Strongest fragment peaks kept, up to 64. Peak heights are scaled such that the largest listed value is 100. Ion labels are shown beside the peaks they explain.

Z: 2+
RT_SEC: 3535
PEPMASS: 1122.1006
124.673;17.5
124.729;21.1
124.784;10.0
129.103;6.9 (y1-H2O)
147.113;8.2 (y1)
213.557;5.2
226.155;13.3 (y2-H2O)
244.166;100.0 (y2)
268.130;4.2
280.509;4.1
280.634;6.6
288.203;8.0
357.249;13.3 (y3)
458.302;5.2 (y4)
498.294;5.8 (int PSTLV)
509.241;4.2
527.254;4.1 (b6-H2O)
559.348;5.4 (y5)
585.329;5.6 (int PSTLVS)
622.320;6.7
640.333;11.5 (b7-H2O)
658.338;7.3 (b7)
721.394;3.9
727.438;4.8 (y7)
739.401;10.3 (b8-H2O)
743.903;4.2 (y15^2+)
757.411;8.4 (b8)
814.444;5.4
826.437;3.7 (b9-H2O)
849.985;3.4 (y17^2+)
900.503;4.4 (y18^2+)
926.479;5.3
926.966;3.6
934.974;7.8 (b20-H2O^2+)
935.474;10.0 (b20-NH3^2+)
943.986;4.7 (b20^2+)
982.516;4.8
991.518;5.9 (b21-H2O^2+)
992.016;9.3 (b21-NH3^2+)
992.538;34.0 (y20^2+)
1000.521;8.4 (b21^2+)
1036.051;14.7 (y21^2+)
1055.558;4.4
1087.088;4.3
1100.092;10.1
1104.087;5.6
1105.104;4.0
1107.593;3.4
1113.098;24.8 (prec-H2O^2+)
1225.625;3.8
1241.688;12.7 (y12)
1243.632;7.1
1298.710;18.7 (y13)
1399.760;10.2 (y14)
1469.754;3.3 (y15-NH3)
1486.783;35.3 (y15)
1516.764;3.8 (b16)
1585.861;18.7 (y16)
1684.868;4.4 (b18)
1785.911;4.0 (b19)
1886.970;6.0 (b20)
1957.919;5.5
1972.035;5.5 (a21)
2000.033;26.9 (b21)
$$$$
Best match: ATSPSTLVSTGPSSRSPATTLPK (almost certain)
Modifications: none; Formula: C95H163N27O35; Matched intensity: 76%; Bonds covered: 15 of 22; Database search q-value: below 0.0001; Source protein: Microtubule-associated protein 4 (Map4, P27546)

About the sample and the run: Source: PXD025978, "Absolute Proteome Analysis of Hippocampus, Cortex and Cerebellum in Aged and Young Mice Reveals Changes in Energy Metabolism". Sample origin: Mus musculus. Label-free total protein approach proteomics comparing young (1 month) and aged (22 month) mouse brains. Hippocampus, frontal cortex and cerebellum from five animals per age group were analysed to assess age-related changes in energy metabolism and neurotransmission proteins. Sample details: strain: C57BL/10J; extract: SDS lysate, MED FASP LysC and trypsin digest. Proteins were proteolysed with trypsin. Setup: Q Exactive HF, HCD.